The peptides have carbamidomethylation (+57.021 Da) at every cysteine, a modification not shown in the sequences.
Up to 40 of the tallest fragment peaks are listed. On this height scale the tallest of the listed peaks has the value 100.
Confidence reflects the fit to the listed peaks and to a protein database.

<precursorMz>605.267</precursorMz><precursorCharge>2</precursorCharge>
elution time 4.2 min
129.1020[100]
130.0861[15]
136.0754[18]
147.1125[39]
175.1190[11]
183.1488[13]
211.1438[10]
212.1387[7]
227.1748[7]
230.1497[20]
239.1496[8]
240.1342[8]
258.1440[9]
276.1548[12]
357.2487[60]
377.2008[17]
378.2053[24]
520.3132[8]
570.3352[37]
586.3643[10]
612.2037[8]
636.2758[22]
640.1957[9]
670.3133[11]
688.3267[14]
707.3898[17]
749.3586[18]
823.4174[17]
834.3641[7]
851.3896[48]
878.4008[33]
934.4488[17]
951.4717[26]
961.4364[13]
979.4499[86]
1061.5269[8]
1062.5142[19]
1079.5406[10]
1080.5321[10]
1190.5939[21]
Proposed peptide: [-17.0265]-QACCHPQAVR
Match confidence: high, 90%
Share of listed intensity explained: 10%
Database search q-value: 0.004
Precursor neutral mass: 1208.519 Da
Stretches of unproven order: Q1-C4, P6-V9
Ion assignments: 175.1190 y1+, 570.3352 y5+, 612.2037 a5+, 640.1957 b5+, 707.3898 y6+

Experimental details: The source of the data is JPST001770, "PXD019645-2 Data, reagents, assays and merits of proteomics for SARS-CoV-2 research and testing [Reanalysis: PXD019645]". Cell line proteomes, deep-scale with peptide fractionation; LC-MS/MS on an Orbitrap Fusion Lumos; reanalysed with MaxQuant. The proteins were cleaved with trypsin. The mass spectrometer used for acquisition was Orbitrap Fusion Lumos.